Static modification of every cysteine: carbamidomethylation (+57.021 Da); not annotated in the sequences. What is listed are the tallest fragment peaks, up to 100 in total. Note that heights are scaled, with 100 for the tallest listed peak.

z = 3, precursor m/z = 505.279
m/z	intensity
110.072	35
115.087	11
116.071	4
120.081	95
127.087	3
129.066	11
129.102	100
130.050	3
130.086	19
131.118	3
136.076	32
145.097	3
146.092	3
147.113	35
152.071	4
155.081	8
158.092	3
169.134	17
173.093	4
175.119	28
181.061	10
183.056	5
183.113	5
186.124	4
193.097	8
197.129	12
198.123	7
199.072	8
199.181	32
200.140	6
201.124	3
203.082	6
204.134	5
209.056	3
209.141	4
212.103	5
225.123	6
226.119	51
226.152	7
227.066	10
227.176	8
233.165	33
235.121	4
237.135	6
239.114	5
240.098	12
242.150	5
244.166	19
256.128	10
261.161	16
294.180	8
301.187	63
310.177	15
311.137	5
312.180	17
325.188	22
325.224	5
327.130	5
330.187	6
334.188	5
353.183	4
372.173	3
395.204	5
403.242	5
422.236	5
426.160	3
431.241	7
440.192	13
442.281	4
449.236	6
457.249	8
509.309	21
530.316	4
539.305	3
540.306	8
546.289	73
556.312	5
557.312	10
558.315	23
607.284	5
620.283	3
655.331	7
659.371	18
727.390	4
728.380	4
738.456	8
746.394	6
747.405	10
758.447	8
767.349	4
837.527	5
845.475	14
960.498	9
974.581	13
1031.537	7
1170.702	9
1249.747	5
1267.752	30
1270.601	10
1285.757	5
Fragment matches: 175.119 is y1 +R; 312.180 is y2 +H; 449.236 is y3 +H; 225.123 is y3^2; 546.289 is y4 +P; 659.371 is y5 +L; 330.187 is y5^2; 758.447 is y6 +V; 845.475 is y7 +S; 960.498 is y8 +D; 1031.537 is y9 +A; 227.176 is b2 +LL; 158.092 is y1-17; 199.181 is a2; 110.072 is Imm-H
Rank 1: LLQQADSVLPHHR
How sure: 0.99
Mods: none | Elemental formula: C66H108N22O19 | Calculated mass: 1512.8161 Da | Bonds covered: 10 of 12 | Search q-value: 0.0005

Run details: Species in the dataset: Spodoptera frugiperda and Trichoplusia ni. The sample: strain: Sf21; material: cells; extract: tryptic peptides, high pH reversed-phase prefractionated; method: MaxQuant Andromeda peak list, HCD FTMS. Enzyme: trypsin. Fragment m/z values are singly charged equivalents where a charge could be assigned, and as recorded otherwise.